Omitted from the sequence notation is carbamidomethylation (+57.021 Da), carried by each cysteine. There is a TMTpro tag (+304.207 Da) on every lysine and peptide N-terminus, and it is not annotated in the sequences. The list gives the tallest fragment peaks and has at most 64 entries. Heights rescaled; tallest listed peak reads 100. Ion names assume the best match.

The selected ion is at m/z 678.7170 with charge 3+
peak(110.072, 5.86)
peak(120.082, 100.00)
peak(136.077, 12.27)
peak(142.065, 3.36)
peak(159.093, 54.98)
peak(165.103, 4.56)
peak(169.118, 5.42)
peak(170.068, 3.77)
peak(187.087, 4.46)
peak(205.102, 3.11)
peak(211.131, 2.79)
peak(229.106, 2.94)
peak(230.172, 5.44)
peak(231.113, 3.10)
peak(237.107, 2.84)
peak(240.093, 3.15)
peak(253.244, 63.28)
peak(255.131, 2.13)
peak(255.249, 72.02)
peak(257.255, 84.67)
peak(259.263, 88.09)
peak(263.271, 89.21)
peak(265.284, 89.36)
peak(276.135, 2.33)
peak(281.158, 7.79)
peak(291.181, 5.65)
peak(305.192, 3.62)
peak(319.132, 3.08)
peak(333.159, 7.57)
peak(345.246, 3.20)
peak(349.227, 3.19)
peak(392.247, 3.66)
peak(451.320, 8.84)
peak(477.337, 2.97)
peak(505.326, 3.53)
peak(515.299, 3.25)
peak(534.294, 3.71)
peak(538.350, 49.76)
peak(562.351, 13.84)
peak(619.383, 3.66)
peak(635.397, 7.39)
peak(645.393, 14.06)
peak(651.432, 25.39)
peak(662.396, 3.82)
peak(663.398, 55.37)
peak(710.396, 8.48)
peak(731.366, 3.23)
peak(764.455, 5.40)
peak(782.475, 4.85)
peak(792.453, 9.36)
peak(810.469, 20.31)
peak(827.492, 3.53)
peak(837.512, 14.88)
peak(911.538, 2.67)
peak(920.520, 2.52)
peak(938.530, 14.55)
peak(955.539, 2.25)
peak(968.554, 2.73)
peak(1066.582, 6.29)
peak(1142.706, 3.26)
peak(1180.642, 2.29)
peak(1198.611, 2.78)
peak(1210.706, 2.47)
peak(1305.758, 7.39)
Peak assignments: imm. F = 120.082 | imm. W = 159.093 | b1 = 392.247 | y1 = 451.320 | a2 = 477.337 | b2 = 505.326 | y2 = 538.350 | b3 = 562.351 | b4-H2O = 645.393 | y3 = 651.432 | b4 = 663.398 | a5 = 782.475 | b5-H2O = 792.453 | b5 = 810.469 | y4 = 837.512 | b6-H2O = 920.520 | b6 = 938.530 | y5 = 968.554 | b7 = 1066.582
Suggested sequence: SLGTFQQMWISK
Reliability: 99%
Other possibilities: none
Modifications: only the fixed ones
Mass error: +1.3 ppm
Explained intensity: 38%
Bond coverage: 11 of 11
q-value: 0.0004
Measured neutral mass: 2033.129 Da

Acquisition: The specimen is from Cricetulus griseus. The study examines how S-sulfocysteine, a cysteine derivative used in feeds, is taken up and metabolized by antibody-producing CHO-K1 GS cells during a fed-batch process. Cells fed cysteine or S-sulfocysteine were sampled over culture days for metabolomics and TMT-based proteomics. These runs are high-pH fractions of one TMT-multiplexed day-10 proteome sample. Experimental condition: run type: fraction series; strain: CHO-K1 GS; material: cells; extract: tryptic peptides, high pH reversed-phase fraction; fraction: fraction 4. The peptides come from proteins digested with trypsin. The mass spectrometer used for acquisition was timsTOF Pro.